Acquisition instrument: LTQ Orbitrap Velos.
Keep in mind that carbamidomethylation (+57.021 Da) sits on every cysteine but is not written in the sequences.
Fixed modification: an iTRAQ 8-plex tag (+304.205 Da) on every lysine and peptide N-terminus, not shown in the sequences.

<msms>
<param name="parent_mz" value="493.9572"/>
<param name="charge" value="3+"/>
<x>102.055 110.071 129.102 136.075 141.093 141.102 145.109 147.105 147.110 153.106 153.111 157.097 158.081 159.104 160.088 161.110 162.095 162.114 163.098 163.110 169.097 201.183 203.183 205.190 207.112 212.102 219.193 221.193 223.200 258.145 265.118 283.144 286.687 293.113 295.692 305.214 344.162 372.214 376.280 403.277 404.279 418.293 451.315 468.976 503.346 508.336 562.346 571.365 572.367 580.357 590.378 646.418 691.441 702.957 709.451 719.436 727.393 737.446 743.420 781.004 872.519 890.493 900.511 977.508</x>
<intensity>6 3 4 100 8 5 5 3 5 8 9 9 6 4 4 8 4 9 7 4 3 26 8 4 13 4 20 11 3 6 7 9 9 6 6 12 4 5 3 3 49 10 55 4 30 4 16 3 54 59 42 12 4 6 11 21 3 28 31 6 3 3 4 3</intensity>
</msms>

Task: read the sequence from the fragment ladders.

Precursor at m/z 493.9572 and 3+, hence neutral mass 1478.850 Da.

y ions in order from the C-terminus, measured from water plus a proton (19.018):
y1 451.315: +432.297 = K(+304.21)
y2 580.357: +129.042 = E
y3 743.420: +163.063 = Y
y4 890.493: +147.073 = F
From: last y ion; to: whole peptide (MH+); difference: 589.36 = maybe E + R, or V + W, after taking off the terminal +304.21; order not shown

Reading from the N-terminal end, the b series starts at a proton (1.007):
b1 404.279: +403.272 = V with the terminal +304.21
b2 503.346: +99.067 = V
b3 590.378: +87.032 = S
b4 737.446: +147.068 = F
b5 900.511: +163.065 = Y
The gap from the last b ion to the whole peptide (MH+, less water) is 561.34, which corresponds to maybe E + K(+304.21); order not shown

Record: peptide VVSFYEK, matched; mass 1478.859 Da, calculated.

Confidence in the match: 0.99
Labelled peaks: y1 +K at 451.315 | y2 +E at 580.357 | y3 +Y at 743.420 | y3++ at 372.214 | y4 +F at 890.493 | b1 +V at 404.279 | b2 +V at 503.346 | b3 +S at 590.378 | b4 +F at 737.446 | b5 +Y at 900.511 | y2-H2O at 562.346 | b3-H2O at 572.367 | b4-H2O at 719.436 | a1 at 376.280 | a4 at 709.451 | a5 at 872.519 | int(YE-CO) at 265.118 | int(YE) at 293.113 | immonium E at 102.055 | immonium Y at 136.075 | tag ion at 305.214